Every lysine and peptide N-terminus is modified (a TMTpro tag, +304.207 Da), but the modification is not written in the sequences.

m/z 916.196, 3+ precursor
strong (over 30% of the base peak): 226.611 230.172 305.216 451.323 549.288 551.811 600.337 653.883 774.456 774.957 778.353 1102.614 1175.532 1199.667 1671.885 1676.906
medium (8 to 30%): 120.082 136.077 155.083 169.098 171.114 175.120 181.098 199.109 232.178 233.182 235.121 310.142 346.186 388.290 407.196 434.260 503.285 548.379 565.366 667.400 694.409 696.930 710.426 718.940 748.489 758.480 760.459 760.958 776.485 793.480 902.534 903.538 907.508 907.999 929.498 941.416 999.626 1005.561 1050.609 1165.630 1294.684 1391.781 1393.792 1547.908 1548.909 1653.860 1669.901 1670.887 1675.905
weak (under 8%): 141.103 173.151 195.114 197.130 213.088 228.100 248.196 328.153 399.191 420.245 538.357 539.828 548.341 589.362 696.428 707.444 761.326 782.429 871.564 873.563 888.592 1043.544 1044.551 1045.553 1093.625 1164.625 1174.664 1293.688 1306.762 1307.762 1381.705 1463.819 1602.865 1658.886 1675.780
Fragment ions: 305.216 is whole tag; 310.142 is PPD internal; 407.196 is PPPD internal; 434.260 is b1; 451.323 is y1; 503.285 is y6(2+); 539.828 is b4(2+); 548.341 is y2-NH3; 549.288 is b2; 551.811 is y7(2+); 565.366 is y2; 589.362 is b5(2+); 600.337 is y8(2+); 653.883 is b6(2+); 694.409 is y3; 710.426 is b7(2+); 758.480 is PKVE internal; 774.456 is b8(2+); 774.957 is b8(2+) 13C; 793.480 is y4; 871.564 is PKVEL internal; 999.626 is PKVELQ internal; 1005.561 is y6; 1102.614 is y7; 1199.667 is y8; 1306.762 is b6; 1307.762 is b6 13C; 1547.908 is b8
Hits:
- EDPKVELQPPPDVENK | high
Modifications: only the fixed ones
Elemental formula: C104[13C]21H203N23[15N]6O38
Matched intensity: 41%
Bonds covered: 13 of 15
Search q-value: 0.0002
From protein: MAP7 domain-containing protein 2 (Map7d2, A2AG50)
Location: 609-624
Neutral mass: 2745.566 Da

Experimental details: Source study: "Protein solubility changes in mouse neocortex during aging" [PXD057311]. The biological source of the sample is Mus musculus. The proteins had been digested by trypsin. Instrument used: Orbitrap Exploris 480. Fragmentation used: HCD.